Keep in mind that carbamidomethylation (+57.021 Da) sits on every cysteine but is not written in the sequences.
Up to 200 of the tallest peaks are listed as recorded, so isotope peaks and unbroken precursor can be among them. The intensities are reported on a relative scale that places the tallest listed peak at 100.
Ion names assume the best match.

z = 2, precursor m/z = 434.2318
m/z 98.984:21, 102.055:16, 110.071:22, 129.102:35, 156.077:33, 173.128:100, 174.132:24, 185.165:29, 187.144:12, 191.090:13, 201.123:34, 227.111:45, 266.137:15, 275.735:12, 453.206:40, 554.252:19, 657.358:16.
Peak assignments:
Imm-E: 102.055
Imm-H: 110.071
y1: 156.077
a2: 173.128
a2 13C: 174.132
b2: 201.123
y2: 227.111
y4: 453.206
y5: 554.252
Match: SLLTPEAH, probability 0.99
Formula: C38H62N10O13; Calculated monoisotopic mass: 866.4498 Da; Precursor error: -0.8 ppm; Precursor neutral mass: 866.449 Da; Peptide ends: one end was not made by the enzyme; Order not fixed by the main ion series: S1-L2, P5-E6

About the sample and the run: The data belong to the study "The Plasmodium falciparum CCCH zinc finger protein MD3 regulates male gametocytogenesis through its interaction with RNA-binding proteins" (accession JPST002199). Experimental condition: organism: Plasmodium falciparum. Digestion of the proteins employed trypsin. The fragmentation method was HCD.